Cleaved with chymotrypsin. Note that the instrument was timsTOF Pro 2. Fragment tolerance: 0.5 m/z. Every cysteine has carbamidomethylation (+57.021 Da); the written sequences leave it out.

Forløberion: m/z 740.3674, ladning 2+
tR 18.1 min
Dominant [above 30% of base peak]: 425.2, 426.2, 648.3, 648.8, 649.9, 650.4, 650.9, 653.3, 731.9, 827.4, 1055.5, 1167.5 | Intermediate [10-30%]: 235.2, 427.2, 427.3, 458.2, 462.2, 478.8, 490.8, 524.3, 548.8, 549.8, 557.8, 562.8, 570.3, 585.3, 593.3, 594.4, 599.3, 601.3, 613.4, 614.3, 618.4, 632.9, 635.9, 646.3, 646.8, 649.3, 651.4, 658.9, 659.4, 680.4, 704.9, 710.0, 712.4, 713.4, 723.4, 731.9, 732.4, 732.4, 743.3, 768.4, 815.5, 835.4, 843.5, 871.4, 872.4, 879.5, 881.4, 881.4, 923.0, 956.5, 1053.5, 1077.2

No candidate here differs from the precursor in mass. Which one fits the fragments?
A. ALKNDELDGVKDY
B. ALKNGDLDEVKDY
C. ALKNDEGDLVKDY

B - ALKNGDLDEVKDY.

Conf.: near certain, 99%
Annotation: 648.3 -> y11 2+, 649.9 -> b12 2+, 425.2 -> y3, 1055.5 -> b10, 653.3 -> y5, 1167.5 -> y10, 827.4 -> b8, 956.5 -> b9, 768.4 -> y6, 599.3 -> b6, 704.9 -> y12 2+, 524.3 -> y4, 712.4 -> b7, 881.4 -> y7, 1053.5 -> y9, 427.2 -> b4